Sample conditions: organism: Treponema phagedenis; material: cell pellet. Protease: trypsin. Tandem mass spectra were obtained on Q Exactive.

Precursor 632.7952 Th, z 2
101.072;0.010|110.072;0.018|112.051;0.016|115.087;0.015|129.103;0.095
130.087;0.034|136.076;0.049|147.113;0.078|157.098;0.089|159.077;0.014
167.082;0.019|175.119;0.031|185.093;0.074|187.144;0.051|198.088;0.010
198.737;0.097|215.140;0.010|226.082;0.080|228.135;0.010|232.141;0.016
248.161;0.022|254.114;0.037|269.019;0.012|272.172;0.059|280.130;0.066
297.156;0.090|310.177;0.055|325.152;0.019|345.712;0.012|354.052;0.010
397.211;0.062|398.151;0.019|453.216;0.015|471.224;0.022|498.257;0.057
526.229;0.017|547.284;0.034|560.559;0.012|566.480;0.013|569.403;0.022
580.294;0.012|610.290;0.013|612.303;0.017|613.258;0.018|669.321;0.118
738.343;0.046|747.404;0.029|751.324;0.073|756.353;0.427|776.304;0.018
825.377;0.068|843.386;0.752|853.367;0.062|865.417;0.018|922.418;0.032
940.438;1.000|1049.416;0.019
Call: [-17.0265]-QNVPSSGNTSYK (near certain)
Modifications: cyclisation to pyroglutamate on the N-terminus; Calculated monoisotopic mass: 1263.5731 Da; Intensity explained: 78%; Bonds covered: 10 of 11; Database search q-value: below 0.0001; Measured neutral mass: 1263.576 Da; Order not shown by the fragments: Q1-N2
Peak assignments:
101.072;0.010 <Q immonium>|110.072;0.018 <n/a>|112.051;0.016 <n/a>|115.087;0.015 <n/a>|129.103;0.095 <y1-H2O>
130.087;0.034 <y1-NH3>|136.076;0.049 <Y immonium>|147.113;0.078 <y1>|157.098;0.089 <PS-CO internal>|159.077;0.014 <n/a>
167.082;0.019 <PS-H2O internal>|175.119;0.031 <n/a>|185.093;0.074 <PS internal>|187.144;0.051 <n/a>|198.088;0.010 <a2>
198.737;0.097 <n/a>|215.140;0.010 <n/a>|226.082;0.080 <b2>|228.135;0.010 <n/a>|232.141;0.016 <n/a>
248.161;0.022 <n/a>|254.114;0.037 <n/a>|269.019;0.012 <n/a>|272.172;0.059 <n/a>|280.130;0.066 <n/a>
297.156;0.090 <a3>|310.177;0.055 <y2>|325.152;0.019 <b3>|345.712;0.012 <n/a>|354.052;0.010 <n/a>
397.211;0.062 <y3>|398.151;0.019 <n/a>|453.216;0.015 <n/a>|471.224;0.022 <n/a>|498.257;0.057 <y4>
526.229;0.017 <n/a>|547.284;0.034 <n/a>|560.559;0.012 <n/a>|566.480;0.013 <n/a>|569.403;0.022 <n/a>
580.294;0.012 <n/a>|610.290;0.013 <n/a>|612.303;0.017 <y5>|613.258;0.018 <n/a>|669.321;0.118 <y6>
738.343;0.046 <y7-H2O>|747.404;0.029 <n/a>|751.324;0.073 <n/a>|756.353;0.427 <y7>|776.304;0.018 <n/a>
825.377;0.068 <y8-H2O>|843.386;0.752 <y8>|853.367;0.062 <n/a>|865.417;0.018 <n/a>|922.418;0.032 <n/a>
940.438;1.000 <y9>|1049.416;0.019 <n/a>